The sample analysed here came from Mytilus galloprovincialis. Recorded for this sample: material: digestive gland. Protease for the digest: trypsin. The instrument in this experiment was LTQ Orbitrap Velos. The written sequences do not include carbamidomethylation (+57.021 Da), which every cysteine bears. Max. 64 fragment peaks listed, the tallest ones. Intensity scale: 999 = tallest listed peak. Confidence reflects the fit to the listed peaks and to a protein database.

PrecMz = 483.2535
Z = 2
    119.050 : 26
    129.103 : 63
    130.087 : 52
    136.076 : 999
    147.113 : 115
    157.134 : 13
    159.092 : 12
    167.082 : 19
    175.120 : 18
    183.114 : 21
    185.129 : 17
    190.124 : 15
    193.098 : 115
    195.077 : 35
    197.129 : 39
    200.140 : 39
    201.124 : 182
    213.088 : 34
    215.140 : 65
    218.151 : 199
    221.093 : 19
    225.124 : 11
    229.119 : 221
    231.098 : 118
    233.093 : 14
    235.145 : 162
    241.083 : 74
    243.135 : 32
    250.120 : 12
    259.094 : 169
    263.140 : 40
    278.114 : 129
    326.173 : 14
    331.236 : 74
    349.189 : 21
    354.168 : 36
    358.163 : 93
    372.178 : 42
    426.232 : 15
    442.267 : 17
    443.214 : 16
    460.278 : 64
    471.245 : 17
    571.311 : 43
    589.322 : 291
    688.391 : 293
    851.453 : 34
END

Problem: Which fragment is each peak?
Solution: y1 +K = 147.113, y2 +A = 218.151, y3 +L = 331.236, y4 +E = 460.278, y5 +E = 589.322, y6 +V = 688.391, y7 +Y = 851.453, y7++ = 426.232, b3 +GGY = 278.114, y1-H2O = 129.103, y1-NH3 = 130.087, y2-H2O = 200.140, y2-NH3 = 201.124, y4-H2O = 442.267, y5-H2O = 571.311, a3 = 250.120, LA-CO internal = 157.134, LA internal = 185.129, GY-CO internal = 193.098, EL-CO internal = 215.140, GY internal = 221.093, EL-H2O internal = 225.124, VE internal = 229.119, EE-CO internal = 231.098, YV-CO internal = 235.145, EE-H2O internal = 241.083, EL internal = 243.135, EE internal = 259.094, YV internal = 263.140, EEL-H2O internal = 354.168, VEE internal = 358.163, EEL internal = 372.178, EELA internal = 443.214, VEEL internal = 471.245, imm. Y = 136.076

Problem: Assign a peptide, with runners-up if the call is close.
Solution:
1. GGYVEELAK - very strong

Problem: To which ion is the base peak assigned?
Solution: Assignment for m/z 136.076: imm. Y, i.e. the immonium ion of tyrosine.